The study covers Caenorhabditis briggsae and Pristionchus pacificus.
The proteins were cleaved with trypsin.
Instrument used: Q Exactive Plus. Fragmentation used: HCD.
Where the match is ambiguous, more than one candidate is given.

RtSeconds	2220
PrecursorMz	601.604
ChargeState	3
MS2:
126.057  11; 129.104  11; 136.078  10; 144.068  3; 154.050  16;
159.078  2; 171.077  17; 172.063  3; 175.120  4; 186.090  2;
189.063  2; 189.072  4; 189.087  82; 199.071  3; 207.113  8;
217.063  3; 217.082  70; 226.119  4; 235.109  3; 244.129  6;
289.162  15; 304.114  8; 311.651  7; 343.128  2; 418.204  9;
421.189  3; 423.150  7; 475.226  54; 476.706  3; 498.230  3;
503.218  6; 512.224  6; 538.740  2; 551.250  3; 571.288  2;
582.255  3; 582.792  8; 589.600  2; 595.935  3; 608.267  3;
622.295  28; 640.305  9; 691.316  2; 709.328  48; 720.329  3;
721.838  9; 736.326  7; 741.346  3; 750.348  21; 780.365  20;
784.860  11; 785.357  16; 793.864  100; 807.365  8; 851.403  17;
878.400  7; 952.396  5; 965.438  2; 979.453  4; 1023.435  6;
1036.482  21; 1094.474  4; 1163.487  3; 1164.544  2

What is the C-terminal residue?
R, arginine.

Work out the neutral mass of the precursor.
1801.790 Da, obtained as 3 × (m/z − 1.00728).

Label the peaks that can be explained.
y16++ at 793.864; a2 at 189.087; b2 at 217.082; y5 at 475.226; y7 at 709.328; y6 at 622.295; y11 at 1036.482; y15++ at 750.348; y8 at 780.365; y9 at 851.403; y16-NH3++ at 785.357; y3 at 289.162; y16-H2O++ at 784.860; immonium Y at 136.078; y13++ at 640.305; y4 at 418.204; y14++ at 721.838; b3 at 304.114; internal-SF-CO at 207.113; y12++ at 582.792; y6++ at 311.651; internal-SGYD at 423.150; b10++ at 512.224; b10 at 1023.435; internal-DK at 244.129; b10-H2O++ at 503.218; b9 at 952.396; y10 at 979.453; y1 at 175.120; b11 at 1094.474; internal-SF at 235.109; b2-H2O at 199.071; b12-H2O at 1163.487; y15-H2O++ at 741.346; b9++ at 476.706; b12-H2O++ at 582.255; y7-H2O at 691.316; b11-H2O++ at 538.740; b4-H2O at 343.128; internal-AS at 159.078

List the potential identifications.
SESGYDKGQAASFGEGGR
Chance of being right: 99%
Close rivals: n/a

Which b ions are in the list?
b2, b3, b9, b10 and b11.

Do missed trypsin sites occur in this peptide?
1 altogether: after K7.